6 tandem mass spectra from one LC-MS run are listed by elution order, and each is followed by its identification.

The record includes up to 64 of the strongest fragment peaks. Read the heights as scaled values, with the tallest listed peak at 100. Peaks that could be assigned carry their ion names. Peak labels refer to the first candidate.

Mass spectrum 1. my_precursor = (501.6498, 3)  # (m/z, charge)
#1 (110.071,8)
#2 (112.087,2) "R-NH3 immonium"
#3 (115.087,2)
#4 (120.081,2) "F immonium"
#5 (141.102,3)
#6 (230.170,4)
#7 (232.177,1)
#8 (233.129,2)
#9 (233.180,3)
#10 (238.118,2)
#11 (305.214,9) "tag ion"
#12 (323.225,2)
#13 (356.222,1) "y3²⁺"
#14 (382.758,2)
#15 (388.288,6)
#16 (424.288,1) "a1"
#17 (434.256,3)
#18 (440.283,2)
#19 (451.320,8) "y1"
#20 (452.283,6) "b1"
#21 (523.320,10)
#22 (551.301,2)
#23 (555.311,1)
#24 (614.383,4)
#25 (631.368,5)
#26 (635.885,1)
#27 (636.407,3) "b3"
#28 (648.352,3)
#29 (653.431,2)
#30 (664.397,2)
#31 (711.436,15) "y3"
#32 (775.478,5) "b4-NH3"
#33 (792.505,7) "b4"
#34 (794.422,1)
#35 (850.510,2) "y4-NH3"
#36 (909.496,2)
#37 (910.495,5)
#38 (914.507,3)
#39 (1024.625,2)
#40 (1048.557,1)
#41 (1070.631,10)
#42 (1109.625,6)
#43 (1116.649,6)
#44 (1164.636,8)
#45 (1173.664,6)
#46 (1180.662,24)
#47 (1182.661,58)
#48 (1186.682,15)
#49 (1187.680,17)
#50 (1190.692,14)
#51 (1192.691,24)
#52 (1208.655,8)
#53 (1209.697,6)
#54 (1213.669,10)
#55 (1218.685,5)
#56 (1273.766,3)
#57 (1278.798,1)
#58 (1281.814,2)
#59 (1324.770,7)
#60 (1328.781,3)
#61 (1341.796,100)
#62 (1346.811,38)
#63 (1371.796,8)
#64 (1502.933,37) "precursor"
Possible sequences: {"(tmtpro)-FLARYPK(tmtpro)": "85%"}
Modified residues: a TMTpro tag on the N-terminus and a TMTpro tag on K7; Precursor mass error: +0.6 ppm; Bonds covered: 4 of 6; Source protein: Transcription factor E2F8 (E2f8, F1LMN3); Protein's organism: Rattus norvegicus; Residues whose order the peaks leave open: L2-A3, Y5-P6

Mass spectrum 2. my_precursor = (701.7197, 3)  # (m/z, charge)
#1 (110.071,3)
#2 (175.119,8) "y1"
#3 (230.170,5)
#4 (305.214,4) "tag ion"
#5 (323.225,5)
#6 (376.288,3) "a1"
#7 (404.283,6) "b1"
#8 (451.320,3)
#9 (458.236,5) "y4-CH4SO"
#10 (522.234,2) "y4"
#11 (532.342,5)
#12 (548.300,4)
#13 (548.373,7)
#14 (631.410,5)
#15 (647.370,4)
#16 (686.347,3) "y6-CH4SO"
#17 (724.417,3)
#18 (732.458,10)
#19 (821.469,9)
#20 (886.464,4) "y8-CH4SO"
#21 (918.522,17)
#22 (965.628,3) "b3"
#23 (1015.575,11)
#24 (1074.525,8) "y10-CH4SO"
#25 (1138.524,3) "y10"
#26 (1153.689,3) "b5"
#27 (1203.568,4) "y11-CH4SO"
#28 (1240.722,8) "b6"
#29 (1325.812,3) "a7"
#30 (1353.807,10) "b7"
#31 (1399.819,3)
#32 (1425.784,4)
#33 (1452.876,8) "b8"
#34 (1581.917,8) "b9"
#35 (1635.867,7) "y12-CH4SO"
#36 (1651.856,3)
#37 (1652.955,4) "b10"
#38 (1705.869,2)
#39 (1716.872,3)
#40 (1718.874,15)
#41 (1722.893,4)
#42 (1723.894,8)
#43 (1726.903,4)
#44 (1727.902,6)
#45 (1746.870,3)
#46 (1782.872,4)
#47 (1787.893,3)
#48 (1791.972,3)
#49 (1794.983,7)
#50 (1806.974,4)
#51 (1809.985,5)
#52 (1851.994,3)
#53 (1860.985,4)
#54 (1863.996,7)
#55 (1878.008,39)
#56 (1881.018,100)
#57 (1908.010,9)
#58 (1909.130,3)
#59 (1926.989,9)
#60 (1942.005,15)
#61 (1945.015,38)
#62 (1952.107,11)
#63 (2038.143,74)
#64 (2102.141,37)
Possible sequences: {"(tmtpro)-VK(tmtpro)EGMSIVEAM(ox)ER": "90%"}
Modified residues: a TMTpro tag on the N-terminus, a TMTpro tag on K2 and oxidation on M11; Precursor mass error: +0.6 ppm; Bonds covered: 9 of 12; Residues whose order the peaks leave open: K2-E3, G4-M5, M11-E12

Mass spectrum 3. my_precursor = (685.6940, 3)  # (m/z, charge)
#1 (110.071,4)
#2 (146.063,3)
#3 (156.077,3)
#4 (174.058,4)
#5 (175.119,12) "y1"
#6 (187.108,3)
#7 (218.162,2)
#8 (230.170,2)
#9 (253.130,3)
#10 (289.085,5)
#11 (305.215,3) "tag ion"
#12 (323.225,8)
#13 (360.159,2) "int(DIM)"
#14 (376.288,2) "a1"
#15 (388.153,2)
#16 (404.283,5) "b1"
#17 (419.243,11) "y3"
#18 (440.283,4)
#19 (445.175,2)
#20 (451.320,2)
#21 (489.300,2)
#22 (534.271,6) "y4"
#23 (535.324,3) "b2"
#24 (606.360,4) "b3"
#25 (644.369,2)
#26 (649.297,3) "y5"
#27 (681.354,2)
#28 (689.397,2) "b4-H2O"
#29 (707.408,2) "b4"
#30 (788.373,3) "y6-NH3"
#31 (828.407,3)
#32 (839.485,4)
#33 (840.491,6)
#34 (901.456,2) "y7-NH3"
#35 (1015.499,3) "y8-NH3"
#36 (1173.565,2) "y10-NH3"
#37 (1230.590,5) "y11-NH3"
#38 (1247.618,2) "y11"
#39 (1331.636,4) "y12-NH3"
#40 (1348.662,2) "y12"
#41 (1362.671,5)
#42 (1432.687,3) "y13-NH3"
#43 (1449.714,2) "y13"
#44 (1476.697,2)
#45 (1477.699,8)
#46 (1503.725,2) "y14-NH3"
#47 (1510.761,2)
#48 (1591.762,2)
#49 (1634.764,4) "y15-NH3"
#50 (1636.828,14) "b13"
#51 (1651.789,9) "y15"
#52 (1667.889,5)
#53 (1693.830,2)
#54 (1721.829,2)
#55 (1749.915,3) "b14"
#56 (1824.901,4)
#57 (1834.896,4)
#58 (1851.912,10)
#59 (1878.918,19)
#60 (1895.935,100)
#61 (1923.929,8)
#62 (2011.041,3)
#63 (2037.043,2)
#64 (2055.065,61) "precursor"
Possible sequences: {"(tmtpro)-VMATTGGTNLRDDIMR": "99%"}
Modified residues: a TMTpro tag on the N-terminus; Precursor mass error: +1.4 ppm; Bonds covered: 10 of 15; Source protein: Probable ATP-dependent RNA helicase DDX6 (Ddx6, D3ZD73); Protein's organism: Rattus norvegicus; Residues whose order the peaks leave open: G6-R11

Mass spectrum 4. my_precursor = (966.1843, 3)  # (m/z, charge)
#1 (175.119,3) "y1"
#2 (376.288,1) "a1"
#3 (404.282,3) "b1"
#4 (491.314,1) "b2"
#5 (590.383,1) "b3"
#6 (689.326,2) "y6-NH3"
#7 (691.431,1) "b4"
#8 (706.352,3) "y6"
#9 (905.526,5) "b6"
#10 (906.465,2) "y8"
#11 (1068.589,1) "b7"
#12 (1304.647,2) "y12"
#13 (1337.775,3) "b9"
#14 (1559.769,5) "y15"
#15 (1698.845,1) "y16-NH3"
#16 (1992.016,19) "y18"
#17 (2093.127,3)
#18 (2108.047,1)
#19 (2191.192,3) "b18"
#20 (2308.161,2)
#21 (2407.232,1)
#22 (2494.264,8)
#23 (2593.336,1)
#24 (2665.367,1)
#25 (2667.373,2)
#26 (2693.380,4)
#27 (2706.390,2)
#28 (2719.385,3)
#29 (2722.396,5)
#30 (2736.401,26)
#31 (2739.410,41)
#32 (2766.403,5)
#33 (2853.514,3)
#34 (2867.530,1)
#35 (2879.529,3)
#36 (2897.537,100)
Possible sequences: {"(tmtpro)-VSVTVDYIRPASPATETVPAFSER": "99%"}
Modified residues: a TMTpro tag on the N-terminus; Precursor mass error: +0.3 ppm; Bonds covered: 11 of 23; Source protein: Staphylococcal nuclease domain-containing protein 1 (Snd1, Q66X93); Protein's organism: Rattus norvegicus; Residues whose order the peaks leave open: V5-D6, I8-R9, P10-S12, P13-E16, T17-V18, P19-E23

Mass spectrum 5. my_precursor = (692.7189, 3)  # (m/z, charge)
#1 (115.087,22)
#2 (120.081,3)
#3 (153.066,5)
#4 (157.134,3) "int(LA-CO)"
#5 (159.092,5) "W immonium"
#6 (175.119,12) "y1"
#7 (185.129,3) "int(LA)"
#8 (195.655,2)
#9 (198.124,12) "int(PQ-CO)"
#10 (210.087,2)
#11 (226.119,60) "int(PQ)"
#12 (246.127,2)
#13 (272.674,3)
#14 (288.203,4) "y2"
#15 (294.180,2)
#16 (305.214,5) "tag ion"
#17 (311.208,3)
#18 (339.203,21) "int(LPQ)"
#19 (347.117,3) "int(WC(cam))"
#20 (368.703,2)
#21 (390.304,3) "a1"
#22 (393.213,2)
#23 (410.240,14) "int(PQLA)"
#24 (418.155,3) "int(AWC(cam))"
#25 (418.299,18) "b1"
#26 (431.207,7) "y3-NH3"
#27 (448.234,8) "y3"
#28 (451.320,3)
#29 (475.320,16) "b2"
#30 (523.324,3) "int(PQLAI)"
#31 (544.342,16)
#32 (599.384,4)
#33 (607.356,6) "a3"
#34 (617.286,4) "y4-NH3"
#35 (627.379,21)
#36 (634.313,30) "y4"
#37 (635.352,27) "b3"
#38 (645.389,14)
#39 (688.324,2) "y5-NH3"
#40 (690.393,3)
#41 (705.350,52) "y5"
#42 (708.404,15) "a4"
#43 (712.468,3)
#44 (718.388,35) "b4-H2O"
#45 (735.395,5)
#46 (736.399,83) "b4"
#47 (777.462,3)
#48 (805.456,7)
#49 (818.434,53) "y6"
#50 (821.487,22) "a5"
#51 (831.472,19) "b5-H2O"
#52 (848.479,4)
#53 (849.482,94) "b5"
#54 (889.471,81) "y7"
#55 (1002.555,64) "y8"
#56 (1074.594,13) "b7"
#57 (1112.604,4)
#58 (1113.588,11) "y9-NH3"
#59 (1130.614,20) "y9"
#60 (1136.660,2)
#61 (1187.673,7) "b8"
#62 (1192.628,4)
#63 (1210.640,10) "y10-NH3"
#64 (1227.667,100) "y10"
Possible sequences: {"(tmtpro)-LGC(cam)TLPQLAIAWC(cam)LR": "99%"}
Modified residues: a TMTpro tag on the N-terminus, carbamidomethylation on C3 and carbamidomethylation on C13; Precursor mass error: +0.2 ppm; Bonds covered: 14 of 14; Source protein: Voltage-gated potassium channel subunit beta-2 (Kcnab2, P62483); Protein's organism: Rattus norvegicus; Residues whose order the peaks leave open: none

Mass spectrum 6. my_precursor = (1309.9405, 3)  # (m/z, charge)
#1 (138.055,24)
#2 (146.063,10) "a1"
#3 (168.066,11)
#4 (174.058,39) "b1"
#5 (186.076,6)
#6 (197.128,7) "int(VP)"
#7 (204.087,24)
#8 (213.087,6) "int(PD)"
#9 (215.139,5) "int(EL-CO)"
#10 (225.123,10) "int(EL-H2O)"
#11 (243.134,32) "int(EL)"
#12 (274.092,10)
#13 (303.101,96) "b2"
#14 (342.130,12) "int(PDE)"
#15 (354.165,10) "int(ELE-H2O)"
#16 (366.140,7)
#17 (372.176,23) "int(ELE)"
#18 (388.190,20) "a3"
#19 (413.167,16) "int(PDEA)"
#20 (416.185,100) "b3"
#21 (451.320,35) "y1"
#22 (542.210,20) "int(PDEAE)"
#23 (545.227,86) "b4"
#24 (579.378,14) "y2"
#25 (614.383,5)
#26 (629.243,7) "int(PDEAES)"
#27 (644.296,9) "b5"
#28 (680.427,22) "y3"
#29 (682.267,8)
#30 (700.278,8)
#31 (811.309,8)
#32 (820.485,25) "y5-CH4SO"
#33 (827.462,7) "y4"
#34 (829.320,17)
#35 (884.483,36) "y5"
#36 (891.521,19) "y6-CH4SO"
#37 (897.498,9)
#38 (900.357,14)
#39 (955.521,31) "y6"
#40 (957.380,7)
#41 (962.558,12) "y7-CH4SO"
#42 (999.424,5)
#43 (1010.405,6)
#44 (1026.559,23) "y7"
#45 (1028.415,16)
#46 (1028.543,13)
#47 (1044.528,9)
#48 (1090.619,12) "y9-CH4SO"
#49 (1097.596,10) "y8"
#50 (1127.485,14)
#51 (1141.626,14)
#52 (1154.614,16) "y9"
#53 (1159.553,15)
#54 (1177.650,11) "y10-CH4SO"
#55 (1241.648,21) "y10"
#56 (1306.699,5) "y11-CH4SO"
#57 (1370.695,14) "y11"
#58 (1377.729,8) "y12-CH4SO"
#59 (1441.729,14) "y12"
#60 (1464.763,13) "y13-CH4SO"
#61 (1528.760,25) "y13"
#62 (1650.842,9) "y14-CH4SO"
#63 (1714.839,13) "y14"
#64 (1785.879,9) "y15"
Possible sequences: {"(ac)-MELEVPDEAESAEAGAVTAEAAWSAESGAAAGM(ox)TQK(tmtpro)": "99%"}
Modified residues: acetylation on the N-terminus, oxidation on M33 and a TMTpro tag on K36; Precursor mass error: -0.0 ppm; Bonds covered: 20 of 35; Source protein: Phosphatidylinositol 4-phosphate 5-kinase type-1 gamma (Pip5k1c, Q5I6B8); Protein's organism: Rattus norvegicus; Residues whose order the peaks leave open: P6-A21

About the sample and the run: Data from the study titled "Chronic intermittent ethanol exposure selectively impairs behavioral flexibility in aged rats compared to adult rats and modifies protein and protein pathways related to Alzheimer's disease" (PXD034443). Sample organism: Rattus norvegicus. Conditions of this sample: material: hippocampus; time: aged (70 weeks old at start); tmt mix: ethanol gavage and water gavage rats; fraction: 3. Peptides were produced with trypsin as the protease. For these measurements the instrument was Q Exactive HF.